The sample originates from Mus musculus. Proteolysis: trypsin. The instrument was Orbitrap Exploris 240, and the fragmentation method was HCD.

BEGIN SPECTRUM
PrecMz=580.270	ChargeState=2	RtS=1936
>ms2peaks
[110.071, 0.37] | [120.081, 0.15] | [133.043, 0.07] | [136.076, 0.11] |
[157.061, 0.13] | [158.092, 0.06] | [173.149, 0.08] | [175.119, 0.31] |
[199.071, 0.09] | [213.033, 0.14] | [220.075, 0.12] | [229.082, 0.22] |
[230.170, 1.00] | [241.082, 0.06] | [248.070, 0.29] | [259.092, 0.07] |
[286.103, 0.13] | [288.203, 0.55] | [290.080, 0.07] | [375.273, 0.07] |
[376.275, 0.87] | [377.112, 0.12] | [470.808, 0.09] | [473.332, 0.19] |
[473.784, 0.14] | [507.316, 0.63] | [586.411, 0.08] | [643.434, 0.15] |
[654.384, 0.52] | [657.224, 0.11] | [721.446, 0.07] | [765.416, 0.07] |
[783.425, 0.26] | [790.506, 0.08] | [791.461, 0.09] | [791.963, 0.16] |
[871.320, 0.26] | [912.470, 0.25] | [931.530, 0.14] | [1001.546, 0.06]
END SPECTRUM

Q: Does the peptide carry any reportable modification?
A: Yes, the peptide has carbamidomethylation on C2 and a TMT 6/10/11-plex tag on K7.

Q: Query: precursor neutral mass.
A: 1158.525 Da, which is the difference m/z − 1.00728 multiplied by 2.

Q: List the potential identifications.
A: SC[+57.0215]EEFMK[+229.1629] - very strong, 99%

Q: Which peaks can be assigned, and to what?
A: imm(F) = 120.081 | imm(C(cam)) = 133.043 | a(2) = 220.075 | cleaved tag = 230.170 | b(2) = 248.070 | y(1) = 376.275 | b(3) = 377.112 | y(2) = 507.316 | y(3) = 654.384 | y(4)-H2O = 765.416 | y(4) = 783.425 | y(5) = 912.470

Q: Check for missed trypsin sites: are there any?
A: No missed sites.